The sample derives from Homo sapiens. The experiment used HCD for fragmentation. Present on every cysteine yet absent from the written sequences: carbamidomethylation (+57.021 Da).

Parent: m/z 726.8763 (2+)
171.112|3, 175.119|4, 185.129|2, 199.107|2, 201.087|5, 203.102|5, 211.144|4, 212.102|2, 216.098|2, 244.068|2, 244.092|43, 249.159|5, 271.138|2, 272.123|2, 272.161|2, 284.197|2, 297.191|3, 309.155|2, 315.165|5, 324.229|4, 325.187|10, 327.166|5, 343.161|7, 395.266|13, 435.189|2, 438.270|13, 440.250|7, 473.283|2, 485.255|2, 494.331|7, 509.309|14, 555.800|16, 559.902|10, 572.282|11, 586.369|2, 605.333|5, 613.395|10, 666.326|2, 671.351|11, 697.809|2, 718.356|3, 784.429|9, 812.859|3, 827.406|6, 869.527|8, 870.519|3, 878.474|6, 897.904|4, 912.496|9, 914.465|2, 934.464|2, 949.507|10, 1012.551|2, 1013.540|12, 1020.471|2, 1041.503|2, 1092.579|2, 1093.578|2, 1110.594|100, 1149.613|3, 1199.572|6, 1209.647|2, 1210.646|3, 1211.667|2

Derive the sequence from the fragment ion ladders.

A precursor at m/z 726.8763 with charge 2+ means a neutral mass of 1451.738 Da.

y-ion series, C-terminus onward, starting at 19.018 (water plus a proton):
y1 175.119: +156.101 = R
y3 485.255: +310.136 = maybe F + Y; order not shown
y4 572.282: +87.027 = S
y5 671.351: +99.069 = V
y6 784.429: +113.078 = L/I
y7 912.496: +128.067 = Q
y8 1013.540: +101.044 = T
y9 1110.594: +97.054 = P
From the last y ion to the intact peptide (MH+): 342.15 = a gap of unknown composition

b ladder from the N-terminus, baseline proton = 1.007:
b2 244.092: +243.085 = maybe D + Q, or E + N, or G + W; order not shown
b3 343.161: +99.069 = V

These singly charged ions give only part of the sequence: [243.085 Da]VPTQLVS[310.136 Da]R. L = Leu or Ile.

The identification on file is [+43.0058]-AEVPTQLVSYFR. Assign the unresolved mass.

The gap of 243.085 is [+43.0058]-AE, calculated 243.086.
The gap of 310.136 is YF, calculated 310.132.
The whole peptide comes to 1451.741 Da, against 1451.738 measured.

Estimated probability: 99%
Explained peaks:
171.112,int. PT-28
175.119,y1
199.107,int. PT
216.098,a2
244.092,b2
309.155,int. PTQ-18
315.165,a3
327.166,int. PTQ
343.161,b3
440.250,int. PTQL
485.255,y3
555.800,y9^2
572.282,y4
605.333,y10^2
671.351,y5
718.356,parent-17^2
784.429,y6
912.496,y7
1013.540,y8
1092.579,y9-18
1093.578,y9-18 13C
1110.594,y9